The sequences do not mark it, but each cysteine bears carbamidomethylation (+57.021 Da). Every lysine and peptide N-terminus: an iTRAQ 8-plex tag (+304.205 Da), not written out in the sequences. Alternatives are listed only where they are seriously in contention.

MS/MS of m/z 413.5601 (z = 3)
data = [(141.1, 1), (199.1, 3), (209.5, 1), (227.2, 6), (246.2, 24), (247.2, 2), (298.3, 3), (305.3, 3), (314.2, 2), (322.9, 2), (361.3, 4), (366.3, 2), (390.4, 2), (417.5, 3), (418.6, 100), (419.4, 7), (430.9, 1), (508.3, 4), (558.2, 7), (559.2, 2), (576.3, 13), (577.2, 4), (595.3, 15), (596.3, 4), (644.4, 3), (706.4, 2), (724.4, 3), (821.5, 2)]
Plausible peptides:
  LPESFDAR	99%
PTMs: only the fixed ones | Chemical formula: C48[13C]7H87N14[15N]O17 | Theoretical neutral mass: 1237.6610 Da | Error: -2.0 ppm | Measured neutral mass: 1237.658 Da | Specificity: one end was not made by the enzyme
Fragment ions:
- y2, 246.2
- y5^2+, 298.3
- y3, 361.3
- b1, 418.6
- y4, 508.3
- y5, 595.3
- y5 isotope, 596.3
- b3, 644.4
- y6, 724.4
- y7, 821.5

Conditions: Derived from Rattus rattus. Conditions of this sample: material: INS-1E insulinoma cells; strain: INS-1E. The enzyme used for digestion was trypsin. MS instrument: LTQ Orbitrap Velos | fragmentation: CID. Low-resolution MS/MS; allow 0.5 m/z on fragment masses.